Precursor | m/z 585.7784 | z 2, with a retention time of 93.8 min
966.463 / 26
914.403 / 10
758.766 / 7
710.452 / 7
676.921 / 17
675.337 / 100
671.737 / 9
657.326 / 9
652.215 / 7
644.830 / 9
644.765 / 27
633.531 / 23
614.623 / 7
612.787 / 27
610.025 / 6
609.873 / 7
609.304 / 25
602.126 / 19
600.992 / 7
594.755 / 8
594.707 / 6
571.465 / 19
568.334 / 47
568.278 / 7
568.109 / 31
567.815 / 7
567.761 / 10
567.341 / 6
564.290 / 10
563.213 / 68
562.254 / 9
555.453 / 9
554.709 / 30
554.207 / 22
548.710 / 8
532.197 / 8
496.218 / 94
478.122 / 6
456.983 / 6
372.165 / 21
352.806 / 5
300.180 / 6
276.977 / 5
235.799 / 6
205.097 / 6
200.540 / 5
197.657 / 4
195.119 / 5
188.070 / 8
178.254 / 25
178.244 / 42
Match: MTLSEIYQW (fairly confident)
Chemical formula: C54H79N11O16S; Error: -0.4 ppm; Protein: Forkhead box protein J3 (FOXJ3, Q9UPW0); Measured neutral mass: 1169.542 Da; Residues the ladder does not order: M1-E5, Y7-Q8
Fragment ions:
205.097 y1+
496.218 y3+
562.254 b5+
609.304 y4+
657.326 b6-H2O+
675.337 b6+
966.463 b8+

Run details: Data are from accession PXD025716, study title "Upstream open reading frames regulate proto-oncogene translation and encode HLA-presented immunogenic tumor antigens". The sample derives from Homo sapiens. Sample conditions: material: CD34-enriched hematopoietic progenitor cells from mobilized blood; clinical group: benign (no hematological malignancy); extract: HLA class I peptides (W6/32 immunoaffinity); method: nano-LC-MS/MS, Orbitrap Fusion Lumos, CID, positive. No enzymatic digestion preceded the measurement of these peptides. Method used for fragmentation: CID.